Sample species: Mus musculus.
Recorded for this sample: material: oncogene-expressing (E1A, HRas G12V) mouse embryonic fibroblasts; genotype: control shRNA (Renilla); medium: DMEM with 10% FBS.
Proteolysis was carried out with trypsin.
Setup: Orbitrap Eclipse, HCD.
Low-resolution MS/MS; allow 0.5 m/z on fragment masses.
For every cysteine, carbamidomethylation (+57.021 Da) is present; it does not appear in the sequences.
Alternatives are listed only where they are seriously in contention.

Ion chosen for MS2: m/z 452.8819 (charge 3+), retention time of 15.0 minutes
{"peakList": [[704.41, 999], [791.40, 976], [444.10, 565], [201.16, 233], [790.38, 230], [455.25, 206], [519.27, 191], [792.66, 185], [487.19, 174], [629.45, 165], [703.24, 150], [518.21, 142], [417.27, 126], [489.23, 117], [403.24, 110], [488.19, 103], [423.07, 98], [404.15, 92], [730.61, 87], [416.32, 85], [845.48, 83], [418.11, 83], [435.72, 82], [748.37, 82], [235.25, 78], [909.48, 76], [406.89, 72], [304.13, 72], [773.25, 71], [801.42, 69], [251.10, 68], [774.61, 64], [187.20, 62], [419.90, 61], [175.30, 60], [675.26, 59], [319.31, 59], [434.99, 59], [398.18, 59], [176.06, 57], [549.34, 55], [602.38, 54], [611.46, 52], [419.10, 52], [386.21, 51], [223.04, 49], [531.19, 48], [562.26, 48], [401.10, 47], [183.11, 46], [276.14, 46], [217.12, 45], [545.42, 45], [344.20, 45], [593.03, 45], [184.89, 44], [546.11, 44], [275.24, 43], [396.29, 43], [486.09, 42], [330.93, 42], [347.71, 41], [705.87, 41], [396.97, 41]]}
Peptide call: VCSTPHIQDGSR
Posterior probability: 0.90
Other possibilities: n/a
Modifications: only the fixed ones | Formula: C54H89N19O20S | Theoretical neutral mass: 1355.6252 Da | Explained intensity: 12% | Bond coverage: 6 of 11 | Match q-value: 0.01 | Residues the ladder does not order: S3-T4, Q8-R12
Ion assignments: 406.89 -> y7++, 416.32 -> y4-H2O, 417.27 -> y4-NH3, 455.25 -> y8++, 549.34 -> y10++, 562.26 -> y5, 629.45 -> y11++, 675.26 -> y6, 909.48 -> y8